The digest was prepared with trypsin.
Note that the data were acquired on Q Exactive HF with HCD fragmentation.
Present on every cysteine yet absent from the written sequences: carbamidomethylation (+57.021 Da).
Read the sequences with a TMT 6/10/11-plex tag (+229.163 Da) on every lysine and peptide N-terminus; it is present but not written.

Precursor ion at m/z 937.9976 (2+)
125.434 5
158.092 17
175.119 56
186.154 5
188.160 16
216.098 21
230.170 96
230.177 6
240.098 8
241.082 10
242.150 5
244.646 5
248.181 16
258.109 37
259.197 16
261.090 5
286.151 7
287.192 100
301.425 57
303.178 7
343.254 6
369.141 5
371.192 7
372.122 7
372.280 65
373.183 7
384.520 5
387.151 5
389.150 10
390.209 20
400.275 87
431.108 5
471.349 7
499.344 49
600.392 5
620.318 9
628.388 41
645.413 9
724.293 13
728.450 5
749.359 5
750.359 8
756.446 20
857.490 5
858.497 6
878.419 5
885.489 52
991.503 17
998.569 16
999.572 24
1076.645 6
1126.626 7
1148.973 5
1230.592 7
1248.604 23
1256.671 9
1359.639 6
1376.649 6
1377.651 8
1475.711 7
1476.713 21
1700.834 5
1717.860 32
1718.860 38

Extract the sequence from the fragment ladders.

The precursor's neutral mass is 1873.981 Da, given m/z 937.9976 and charge 2+.

y ladder, starting at 19.018 for water plus a proton, read from the C-terminus:
y1 175.119: +156.101 = R
y2 303.178: +128.059 = Q
y3 390.209: +87.031 = S
y5 620.318: +230.109 = tentatively E + T, or M + V, order unknown
y6 749.359: +129.041 = E
y ion 1376.649: +627.290 = unidentified residues
y ion 1475.711: +99.062 = V
Whole peptide (MH+) minus the last y ion: 399.28 = tentatively A + V, or G + L/I, after taking off the terminal +229.16, order unknown

b series (read from the N-terminus; start 1.007, a proton):
b1 287.192: +286.185 = G with the terminal +229.16
b2 400.275: +113.083 = L/I
b3 499.344: +99.069 = V
b4 628.388: +129.044 = E
b5 756.446: +128.058 = Q
b6 885.489: +129.043 = E
b7 998.569: +113.080 = L/I
b8 1126.626: +128.057 = Q

What the steps support is GLVEQELQE{230.109}SQR; they leave the rest open. Read L as L or I.

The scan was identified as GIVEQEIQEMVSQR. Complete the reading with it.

230.109 Da is MV, whose residues add up to 230.109.
The whole peptide comes to 1873.977 Da, against 1873.981 measured.

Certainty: near certain, 99%
Peak identities:
y1-NH3: 158.092
y1: 175.119
int SQ: 216.098
whole tag: 230.170
int EQ-H2O: 240.098
int IQ: 242.150
int EQ: 258.109
a1: 259.197
int EM: 261.090
y2-NH3: 286.151
b1: 287.192
y2: 303.178
int EQE-H2O: 369.141
int QEI: 371.192
a2: 372.280
y3-NH3: 373.183
int EQE: 387.151
int QEM: 389.150
y3: 390.209
b2: 400.275
a3: 471.349
b3: 499.344
a4: 600.392
y5: 620.318
b4: 628.388
a5: 728.450
y6: 749.359
b5: 756.446
a6: 857.490
a6 13C: 858.497
b6: 885.489
b7: 998.569
b8: 1126.626
y11: 1376.649
y11 13C: 1377.651
y12: 1475.711